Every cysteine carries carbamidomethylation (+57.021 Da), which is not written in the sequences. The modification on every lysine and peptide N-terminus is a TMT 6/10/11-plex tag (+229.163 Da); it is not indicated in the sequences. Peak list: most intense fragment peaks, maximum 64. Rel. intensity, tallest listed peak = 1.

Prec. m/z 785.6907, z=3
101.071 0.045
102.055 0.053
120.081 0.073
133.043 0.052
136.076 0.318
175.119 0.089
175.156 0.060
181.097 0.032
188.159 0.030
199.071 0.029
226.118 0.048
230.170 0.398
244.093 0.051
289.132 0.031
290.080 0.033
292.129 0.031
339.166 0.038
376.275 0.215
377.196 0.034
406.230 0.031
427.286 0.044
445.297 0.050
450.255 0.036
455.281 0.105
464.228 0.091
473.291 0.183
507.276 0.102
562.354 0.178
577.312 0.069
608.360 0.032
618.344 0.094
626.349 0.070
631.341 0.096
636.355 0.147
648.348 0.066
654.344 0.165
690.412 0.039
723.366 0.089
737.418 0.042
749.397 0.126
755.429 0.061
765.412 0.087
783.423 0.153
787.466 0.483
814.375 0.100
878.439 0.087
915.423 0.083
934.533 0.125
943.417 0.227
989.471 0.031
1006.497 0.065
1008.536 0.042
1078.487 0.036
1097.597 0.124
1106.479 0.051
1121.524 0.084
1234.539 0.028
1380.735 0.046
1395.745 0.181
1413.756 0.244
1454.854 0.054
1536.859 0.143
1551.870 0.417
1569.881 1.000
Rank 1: GYGFCEYQDQETALSAMR, 99%
Molecular formula: C98[13C]4H152N25[15N]O34S2
Calculated mass: 2354.0510 Da
Intensity explained: 35%
Bonds covered: 15 of 17
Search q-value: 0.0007
Stretches of unproven order: G1-Y2, A16-M17
Annotated peaks:
m/z 175.119: y1
m/z 377.196: y3
m/z 464.228: y4
m/z 577.312: y5
m/z 648.348: y6
m/z 749.397: y7
m/z 878.439: y8
m/z 1006.497: y9
m/z 1121.524: y10
m/z 450.255: b2
m/z 507.276: b3
m/z 654.344: b4
m/z 814.375: b5
m/z 943.417: b6
m/z 1106.479: b7
m/z 1234.539: b8
m/z 289.132: y2-NH3
m/z 989.471: y9-NH3
m/z 626.349: a4
m/z 915.423: a6
m/z 1078.487: a7
m/z 101.071: imm Q
m/z 102.055: imm E
m/z 120.081: imm F
m/z 133.043: imm C(cam)
m/z 136.076: imm Y
m/z 230.170: whole tag

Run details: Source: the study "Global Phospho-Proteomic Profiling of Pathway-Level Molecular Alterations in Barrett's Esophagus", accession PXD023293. Organism: Homo sapiens. Sample details: material: esophageal biopsy; multiplexed: Barrett's esophagus, paired adjacent normal and non-Barrett's control biopsies. The proteins were cleaved with trypsin. Instrument of acquisition: Q Exactive HF-X. The software merged each recognised isotope cluster into one peak at charge 1.